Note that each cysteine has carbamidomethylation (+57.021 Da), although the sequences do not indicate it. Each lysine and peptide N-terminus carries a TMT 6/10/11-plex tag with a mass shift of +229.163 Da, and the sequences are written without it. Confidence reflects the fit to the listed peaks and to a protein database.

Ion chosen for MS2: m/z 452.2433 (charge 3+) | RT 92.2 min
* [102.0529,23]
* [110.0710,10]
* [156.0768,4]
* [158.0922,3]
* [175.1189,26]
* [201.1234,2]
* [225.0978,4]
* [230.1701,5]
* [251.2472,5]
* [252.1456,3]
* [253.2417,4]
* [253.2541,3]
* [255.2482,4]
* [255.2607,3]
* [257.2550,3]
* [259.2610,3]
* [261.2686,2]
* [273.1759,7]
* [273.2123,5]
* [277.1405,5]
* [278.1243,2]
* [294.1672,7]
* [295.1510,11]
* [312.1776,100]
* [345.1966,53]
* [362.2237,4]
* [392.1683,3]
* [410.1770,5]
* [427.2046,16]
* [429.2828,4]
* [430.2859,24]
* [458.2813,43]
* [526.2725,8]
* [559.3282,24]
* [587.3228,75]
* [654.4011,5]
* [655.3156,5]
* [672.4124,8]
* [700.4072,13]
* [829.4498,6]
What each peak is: 312.1776 is y2; 587.3228 is b3; 345.1966 is b1; 458.2813 is b2; 175.1189 is y1; 430.2859 is a2; 559.3282 is a3; 427.2046 is y3; 700.4072 is b4; 295.1510 is y2-NH3; 110.0710 is imm H; 526.2725 is y4; 672.4124 is a4; 294.1672 is y2-H2O; 829.4498 is b5; 230.1701 is whole tag; 410.1770 is y3-NH3; 655.3156 is y5; 158.0922 is y1-NH3
Candidate peptides: {"DIELEVDHR": "99%"}
PTMs: only the fixed ones; Elemental formula: C55[13C]4H96N15[15N]O20; Calculated mass: 1353.7091 Da; Precursor mass error: -0.8 ppm; Share of listed intensity explained: 82%; Order not shown by the fragments: none

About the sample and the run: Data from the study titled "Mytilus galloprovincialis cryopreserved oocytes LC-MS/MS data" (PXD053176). The analysed material came from Mytilus galloprovincialis. Sample conditions: material: oocytes; multiplexed conditions: seawater control, DMSO 1.5 M, ethylene glycol 1.5 M, each cryoprotectant with flash freezing or monitored slow freezing; fraction: 1. The protein sample was treated with trypsin for digestion. Instrument = LTQ Orbitrap Elite.